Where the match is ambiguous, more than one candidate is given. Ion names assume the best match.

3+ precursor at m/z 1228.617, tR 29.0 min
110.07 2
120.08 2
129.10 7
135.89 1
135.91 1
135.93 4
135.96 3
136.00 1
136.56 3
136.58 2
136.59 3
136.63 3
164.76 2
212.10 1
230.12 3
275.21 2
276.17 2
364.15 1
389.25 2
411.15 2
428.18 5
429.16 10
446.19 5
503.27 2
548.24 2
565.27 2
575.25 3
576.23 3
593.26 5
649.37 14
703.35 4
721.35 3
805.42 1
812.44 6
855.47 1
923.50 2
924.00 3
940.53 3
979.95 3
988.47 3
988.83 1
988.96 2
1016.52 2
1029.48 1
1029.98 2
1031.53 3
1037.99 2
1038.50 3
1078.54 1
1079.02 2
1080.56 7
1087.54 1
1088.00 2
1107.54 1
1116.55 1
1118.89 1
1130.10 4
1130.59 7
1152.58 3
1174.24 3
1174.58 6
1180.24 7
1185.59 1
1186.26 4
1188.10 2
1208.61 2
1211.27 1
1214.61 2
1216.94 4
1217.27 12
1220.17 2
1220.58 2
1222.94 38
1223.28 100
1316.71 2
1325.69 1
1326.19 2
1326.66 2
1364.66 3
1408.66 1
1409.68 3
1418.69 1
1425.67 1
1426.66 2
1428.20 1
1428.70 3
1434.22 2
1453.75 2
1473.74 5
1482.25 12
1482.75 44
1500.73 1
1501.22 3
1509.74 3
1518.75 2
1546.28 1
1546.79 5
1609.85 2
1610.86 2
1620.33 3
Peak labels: imm H at 110.07, imm F at 120.08, y1-H2O+ at 129.10, b2-H2O+ at 212.10, b2+ at 230.12, y2+ at 275.21, int. TDF at 364.15, y3+ at 389.25, b4-H2O+ at 428.18, b4-NH3+ at 429.16, b4+ at 446.19, int. PYNK at 503.27, b5-H2O+ at 575.25, b5-NH3+ at 576.23, b5+ at 593.26, y5+ at 649.37, b6-H2O+ at 703.35, b6+ at 721.35, y13++ at 805.42, y6+ at 812.44, y15++ at 923.50, y15++ isotope at 924.00, y7+ at 940.53, b17-NH3++ at 979.95, b17++ at 988.47, y17++ at 1016.52, b18-NH3++ at 1029.48, b18-NH3++ isotope at 1029.98, b18++ at 1037.99, b18++ isotope at 1038.50, b19-H2O++ at 1078.54, b19-NH3++ at 1079.02, b19++ at 1087.54, b20-NH3++ at 1107.54, y19++ at 1130.10, prec-NH3+++ at 1222.94, prec-NH3+++ isotope at 1223.28, y10+ at 1316.71, y22++ at 1325.69, y22++ isotope at 1326.19, b12+ at 1425.67, b25-NH3++ at 1428.20, b25-NH3++ isotope at 1428.70, y11+ at 1453.75, y25-NH3++ at 1473.74, y25++ at 1482.25, b26-NH3++ at 1509.74, y26++ at 1546.28, y13+ at 1609.85, y13+ isotope at 1610.86
Plausible peptides:
1. QTTDFKPSEYLDNIGEHVVGHNYVKYPYNKK, 99%
Modifications: none; Formula: C168H247N43O51; Monoisotopic mass: 3682.8056 Da; Matched intensity: 62%; Measured neutral mass: 3682.829 Da

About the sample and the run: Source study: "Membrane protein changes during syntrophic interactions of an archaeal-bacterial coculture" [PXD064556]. Species listed for the study: Nitratidesulfovibrio vulgaris str. Hildenborough and Methanococcus maripaludis S2. Experimental condition: material: whole cells; medium: CCMA medium, anaerobic, 37 °C; time: stationary phase. Protease used: trypsin. How were the spectra acquired? On Orbitrap Exploris 480, using HCD.